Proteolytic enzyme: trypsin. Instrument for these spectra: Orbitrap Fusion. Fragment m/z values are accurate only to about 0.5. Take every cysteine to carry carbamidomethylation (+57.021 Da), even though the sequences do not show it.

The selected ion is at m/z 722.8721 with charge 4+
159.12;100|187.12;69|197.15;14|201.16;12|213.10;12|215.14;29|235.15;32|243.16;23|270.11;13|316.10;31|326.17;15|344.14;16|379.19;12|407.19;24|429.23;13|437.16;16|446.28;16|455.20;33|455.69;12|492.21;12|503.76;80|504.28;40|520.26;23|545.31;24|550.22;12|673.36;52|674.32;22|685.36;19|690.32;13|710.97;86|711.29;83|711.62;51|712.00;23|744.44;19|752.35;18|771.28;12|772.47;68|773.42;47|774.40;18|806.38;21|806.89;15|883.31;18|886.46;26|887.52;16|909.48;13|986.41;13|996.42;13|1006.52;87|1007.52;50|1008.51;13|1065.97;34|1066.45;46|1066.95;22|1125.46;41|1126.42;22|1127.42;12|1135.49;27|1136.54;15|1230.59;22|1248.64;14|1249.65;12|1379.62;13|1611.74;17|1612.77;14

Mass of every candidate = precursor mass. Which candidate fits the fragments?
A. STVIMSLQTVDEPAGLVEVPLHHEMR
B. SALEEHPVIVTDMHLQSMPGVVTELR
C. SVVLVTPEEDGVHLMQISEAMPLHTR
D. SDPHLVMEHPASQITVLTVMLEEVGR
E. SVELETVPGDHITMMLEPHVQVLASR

E
Ion types: b and y; matched: 2 for A, 6 for B, 2 for C, 6 for D and 23 for E.

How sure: 0.99
Peaks accounted for: {"a2": 159.12, "b2": 187.12, "b3": 316.10, "b4": 429.23, "y4": 446.28, "y8²⁺": 455.20, "y9²⁺": 503.76, "y5": 545.31, "y6": 673.36, "y6 iso1": 674.32, "b13²⁺ or y12²⁺": 690.32, "y19³⁺": 710.97, "y7": 772.47, "y14²⁺": 806.38, "y8": 909.48, "y9": 1006.52, "y9 iso1": 1007.52, "y19²⁺": 1066.45, "y10": 1135.49, "y22²⁺": 1230.59, "y11": 1248.64, "y12": 1379.62, "y14": 1611.74, "y14 iso1": 1612.77}